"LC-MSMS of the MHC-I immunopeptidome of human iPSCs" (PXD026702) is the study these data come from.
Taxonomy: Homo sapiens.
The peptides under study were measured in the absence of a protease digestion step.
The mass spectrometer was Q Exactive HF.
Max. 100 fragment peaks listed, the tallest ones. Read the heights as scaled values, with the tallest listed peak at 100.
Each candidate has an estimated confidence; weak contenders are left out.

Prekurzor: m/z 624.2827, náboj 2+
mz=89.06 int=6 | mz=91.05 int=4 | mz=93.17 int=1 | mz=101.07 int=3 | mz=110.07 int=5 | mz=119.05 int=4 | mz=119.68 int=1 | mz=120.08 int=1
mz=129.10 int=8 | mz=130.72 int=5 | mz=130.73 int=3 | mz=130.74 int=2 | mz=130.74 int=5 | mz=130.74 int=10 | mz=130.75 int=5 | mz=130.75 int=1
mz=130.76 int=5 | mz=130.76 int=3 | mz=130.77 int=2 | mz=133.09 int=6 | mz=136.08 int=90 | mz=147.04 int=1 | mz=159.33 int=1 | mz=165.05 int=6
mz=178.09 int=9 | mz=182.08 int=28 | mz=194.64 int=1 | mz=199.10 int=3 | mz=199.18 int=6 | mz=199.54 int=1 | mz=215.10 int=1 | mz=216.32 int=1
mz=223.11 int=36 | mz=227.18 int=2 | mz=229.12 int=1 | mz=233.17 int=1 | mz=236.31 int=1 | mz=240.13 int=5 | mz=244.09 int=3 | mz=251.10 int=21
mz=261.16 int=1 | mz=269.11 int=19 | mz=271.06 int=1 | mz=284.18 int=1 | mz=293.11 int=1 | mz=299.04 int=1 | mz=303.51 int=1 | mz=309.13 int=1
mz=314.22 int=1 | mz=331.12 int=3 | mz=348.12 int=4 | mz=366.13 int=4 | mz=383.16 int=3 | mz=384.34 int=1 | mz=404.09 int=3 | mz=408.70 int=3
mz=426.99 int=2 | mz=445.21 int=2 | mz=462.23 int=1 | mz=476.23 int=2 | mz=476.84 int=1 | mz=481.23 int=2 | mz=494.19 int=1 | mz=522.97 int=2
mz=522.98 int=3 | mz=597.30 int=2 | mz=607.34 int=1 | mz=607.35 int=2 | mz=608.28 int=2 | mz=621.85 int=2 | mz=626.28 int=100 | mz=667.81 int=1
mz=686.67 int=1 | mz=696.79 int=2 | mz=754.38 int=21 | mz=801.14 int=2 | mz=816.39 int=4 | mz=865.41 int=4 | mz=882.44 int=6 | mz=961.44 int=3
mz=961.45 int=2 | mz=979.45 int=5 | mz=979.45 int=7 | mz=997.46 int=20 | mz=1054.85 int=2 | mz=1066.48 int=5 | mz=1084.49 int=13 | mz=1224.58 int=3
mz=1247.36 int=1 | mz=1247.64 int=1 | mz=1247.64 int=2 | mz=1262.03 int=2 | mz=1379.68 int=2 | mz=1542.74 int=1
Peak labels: y1 (182.08), y2 (269.11), y5 (626.28), y6 (754.38), y7 (882.44), y8 (997.46), y9 (1084.49), b2 (251.10), b3 (366.13), b4 (494.19), b7 (816.39), b7(2+) (408.70), b8 (979.45), b9 (1066.48), y5-18 (608.28), y7-17 (865.41), b3-18 (348.12), b8-18 (961.44), b8-18(2+) (481.23), a2 (223.11), int(DQ) (244.09), int(SDQ) (331.12), int(PPYS) (445.21), Imm-Q (101.07), Imm-Y (136.08)
Assignment: YSDQKPPYSY
How sure: confident
Theoretical neutral mass: 1246.5506 Da | Mass error: +0.2 ppm | Explained intensity: 69% | Cleavages seen: 8 of 9 | Neutral mass: 1246.551 Da | Order taken from the database: none